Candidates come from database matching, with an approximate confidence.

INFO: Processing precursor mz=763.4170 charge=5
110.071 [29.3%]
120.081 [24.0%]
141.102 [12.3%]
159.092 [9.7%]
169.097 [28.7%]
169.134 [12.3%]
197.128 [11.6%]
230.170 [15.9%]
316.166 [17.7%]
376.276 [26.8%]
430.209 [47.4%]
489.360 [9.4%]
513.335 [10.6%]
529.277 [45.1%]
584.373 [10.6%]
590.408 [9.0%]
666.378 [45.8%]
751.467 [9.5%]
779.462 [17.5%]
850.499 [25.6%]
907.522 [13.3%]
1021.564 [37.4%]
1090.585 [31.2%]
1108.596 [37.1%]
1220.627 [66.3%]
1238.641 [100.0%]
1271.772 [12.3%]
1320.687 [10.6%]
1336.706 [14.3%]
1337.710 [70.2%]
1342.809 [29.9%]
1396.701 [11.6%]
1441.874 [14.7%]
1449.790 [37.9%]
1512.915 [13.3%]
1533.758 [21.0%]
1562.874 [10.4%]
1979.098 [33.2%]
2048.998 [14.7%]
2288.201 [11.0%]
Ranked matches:
1. [TMT6plex]-K[TMT6plex]VADALTNAVAHVDDMPN[Deamidated]ALSALSDLHAHK[TMT6plex]: moderate
Fragment annotation:
376.276	y1
513.335	y2
584.373	y3
1271.772	b8
1342.809	b9
1441.874	b10
1512.915	b11
1979.098	b15
110.071	imm(H)
230.170	whole tag

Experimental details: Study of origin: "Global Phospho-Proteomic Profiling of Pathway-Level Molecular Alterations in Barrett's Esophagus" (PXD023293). The sample was prepared from Homo sapiens. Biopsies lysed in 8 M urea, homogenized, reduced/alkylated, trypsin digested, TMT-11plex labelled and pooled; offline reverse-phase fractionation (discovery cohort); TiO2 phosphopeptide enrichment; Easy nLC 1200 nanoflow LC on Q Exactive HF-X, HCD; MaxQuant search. Conditions of this sample: material: esophageal biopsy; multiplexed: Barrett's esophagus, paired adjacent normal and non-Barrett's control biopsies. Protein cleavage by trypsin. MS/MS acquired on Q Exactive HF-X. These are deconvoluted peaks, so an ion of higher charge, the precursor included, can appear at its 1+ m/z.